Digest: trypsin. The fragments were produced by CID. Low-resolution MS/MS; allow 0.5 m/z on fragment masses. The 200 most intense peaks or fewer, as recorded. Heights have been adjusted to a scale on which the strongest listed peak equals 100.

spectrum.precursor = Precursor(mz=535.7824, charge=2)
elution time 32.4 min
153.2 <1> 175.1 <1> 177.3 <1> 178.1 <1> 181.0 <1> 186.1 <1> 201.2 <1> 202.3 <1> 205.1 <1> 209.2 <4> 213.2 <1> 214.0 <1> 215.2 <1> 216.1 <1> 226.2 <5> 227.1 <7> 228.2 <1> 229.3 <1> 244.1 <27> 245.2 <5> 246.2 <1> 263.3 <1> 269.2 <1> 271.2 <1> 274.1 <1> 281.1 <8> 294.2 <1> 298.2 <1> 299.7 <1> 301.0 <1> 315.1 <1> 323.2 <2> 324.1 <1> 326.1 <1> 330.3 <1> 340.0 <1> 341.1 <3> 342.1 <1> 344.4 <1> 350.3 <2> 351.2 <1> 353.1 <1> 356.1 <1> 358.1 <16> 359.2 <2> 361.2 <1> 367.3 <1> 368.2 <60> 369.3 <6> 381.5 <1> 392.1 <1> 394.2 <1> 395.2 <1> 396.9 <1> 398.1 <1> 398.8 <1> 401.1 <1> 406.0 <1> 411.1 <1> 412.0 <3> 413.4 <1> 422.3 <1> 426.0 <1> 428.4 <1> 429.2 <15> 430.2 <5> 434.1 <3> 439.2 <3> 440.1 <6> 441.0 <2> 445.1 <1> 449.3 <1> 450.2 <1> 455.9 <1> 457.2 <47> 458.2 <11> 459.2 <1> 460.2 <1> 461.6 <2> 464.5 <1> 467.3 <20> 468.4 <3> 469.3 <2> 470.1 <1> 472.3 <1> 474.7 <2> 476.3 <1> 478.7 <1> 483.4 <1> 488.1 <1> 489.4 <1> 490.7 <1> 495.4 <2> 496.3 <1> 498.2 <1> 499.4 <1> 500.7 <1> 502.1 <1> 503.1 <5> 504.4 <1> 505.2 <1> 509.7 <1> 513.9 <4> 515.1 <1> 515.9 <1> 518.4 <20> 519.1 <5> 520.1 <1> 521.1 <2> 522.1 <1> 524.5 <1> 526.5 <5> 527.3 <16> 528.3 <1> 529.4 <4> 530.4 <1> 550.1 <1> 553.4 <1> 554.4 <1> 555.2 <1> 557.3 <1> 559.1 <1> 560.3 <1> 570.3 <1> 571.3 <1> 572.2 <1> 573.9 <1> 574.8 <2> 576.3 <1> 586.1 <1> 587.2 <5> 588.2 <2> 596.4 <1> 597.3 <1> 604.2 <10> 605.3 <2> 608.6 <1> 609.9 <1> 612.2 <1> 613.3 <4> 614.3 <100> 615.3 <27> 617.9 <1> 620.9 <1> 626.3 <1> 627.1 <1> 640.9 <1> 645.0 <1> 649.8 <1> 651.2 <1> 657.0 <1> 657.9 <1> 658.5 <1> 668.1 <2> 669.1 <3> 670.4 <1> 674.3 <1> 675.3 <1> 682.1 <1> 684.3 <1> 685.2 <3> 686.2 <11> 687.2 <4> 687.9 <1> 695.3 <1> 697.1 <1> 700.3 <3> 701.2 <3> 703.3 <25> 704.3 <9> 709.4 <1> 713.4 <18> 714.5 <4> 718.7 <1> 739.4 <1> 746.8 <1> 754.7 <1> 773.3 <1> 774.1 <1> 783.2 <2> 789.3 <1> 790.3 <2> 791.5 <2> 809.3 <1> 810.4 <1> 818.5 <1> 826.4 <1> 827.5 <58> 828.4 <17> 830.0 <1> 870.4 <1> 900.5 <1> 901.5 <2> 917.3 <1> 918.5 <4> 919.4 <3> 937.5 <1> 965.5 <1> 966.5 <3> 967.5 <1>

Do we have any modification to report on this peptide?
Yes. The peptide carries the following: a heavy SILAC label on K9.

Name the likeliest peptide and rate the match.
- DQNVFVSQK(+6) - 99%

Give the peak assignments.
226.2 = b2-H2O; 227.1 = b2-NH3; 244.1 = b2; 281.1 = y2; 341.1 = b3-NH3; 358.1 = b3; 359.2 = b3 M+1; 368.2 = y3; 369.3 = y3 M+1; 429.2 = a4; 439.2 = b4-H2O; 440.1 = b4-NH3; 441.0 = b4-NH3 M+1; 457.2 = b4; 458.2 = b4 M+1; 467.3 = y4; 468.4 = y4 M+1; 587.2 = b5-NH3; 588.2 = b5-NH3 M+1; 604.2 = b5; 605.3 = b5 M+1; 614.3 = y5; 615.3 = y5 M+1; 686.2 = b6-NH3; 687.2 = b6-NH3 M+1; 703.3 = b6; 704.3 = b6 M+1; 713.4 = y6; 714.5 = y6 M+1; 790.3 = b7; 827.5 = y7; 828.4 = y7 M+1; 918.5 = b8

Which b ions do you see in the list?
b2, b3, b4, b5, b6, b7 and b8.